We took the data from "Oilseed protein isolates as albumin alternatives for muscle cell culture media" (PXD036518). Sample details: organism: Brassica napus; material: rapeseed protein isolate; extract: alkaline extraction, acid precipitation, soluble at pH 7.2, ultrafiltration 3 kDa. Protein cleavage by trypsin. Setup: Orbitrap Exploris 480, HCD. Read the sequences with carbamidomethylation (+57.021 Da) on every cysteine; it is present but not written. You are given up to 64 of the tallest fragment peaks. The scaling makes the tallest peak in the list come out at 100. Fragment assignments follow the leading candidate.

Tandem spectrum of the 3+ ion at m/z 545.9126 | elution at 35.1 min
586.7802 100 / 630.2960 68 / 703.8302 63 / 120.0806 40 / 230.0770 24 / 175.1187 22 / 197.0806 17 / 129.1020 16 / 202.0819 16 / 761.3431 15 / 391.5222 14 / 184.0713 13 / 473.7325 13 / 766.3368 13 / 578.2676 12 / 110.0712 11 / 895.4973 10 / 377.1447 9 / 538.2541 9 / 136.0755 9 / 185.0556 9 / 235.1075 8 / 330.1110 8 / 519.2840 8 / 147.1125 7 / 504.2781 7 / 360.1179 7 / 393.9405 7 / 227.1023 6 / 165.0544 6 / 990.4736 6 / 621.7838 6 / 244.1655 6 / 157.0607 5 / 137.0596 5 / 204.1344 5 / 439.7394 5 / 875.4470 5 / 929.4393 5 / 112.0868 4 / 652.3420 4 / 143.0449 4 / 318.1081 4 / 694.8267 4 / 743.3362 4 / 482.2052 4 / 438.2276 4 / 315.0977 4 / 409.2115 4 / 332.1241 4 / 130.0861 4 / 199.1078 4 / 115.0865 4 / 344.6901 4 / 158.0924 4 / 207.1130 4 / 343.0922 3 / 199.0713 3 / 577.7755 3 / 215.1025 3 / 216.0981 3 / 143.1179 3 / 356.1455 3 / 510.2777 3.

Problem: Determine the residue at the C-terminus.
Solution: R, that is, arginine.

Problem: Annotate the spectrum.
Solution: 175.12 is y1; 344.69 is y5++; 409.21 is y6++; 473.73 is y7++; 538.25 is y8++; 586.78 is y9++; 630.30 is y10++; 703.83 is y11++; 761.34 is y12++; 230.08 is b2; 377.14 is b3; 158.09 is y1-NH3; 929.44 is y7-NH3; 577.78 is y9-H2O++; 578.27 is y9-NH3++; 621.78 is y10-NH3++; 694.83 is y11-H2O++; 360.12 is b3-NH3; 202.08 is a2; 199.11 is int(PE-CO); 207.11 is int(FS-CO); 227.10 is int(PE); 235.11 is int(FS); 356.15 is int(PEE); 112.09 is imm R-NH3; 120.08 is imm F

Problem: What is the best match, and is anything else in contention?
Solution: NDFSPEEEEEVRR
Confidence: secure, 99%
Next best: none in contention

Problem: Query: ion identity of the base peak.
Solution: That peak, m/z 586.7802, is y9++: the last 9 residues (PEEEEEVRR), charge 2+.

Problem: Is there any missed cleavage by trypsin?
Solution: After R12; 1 in total.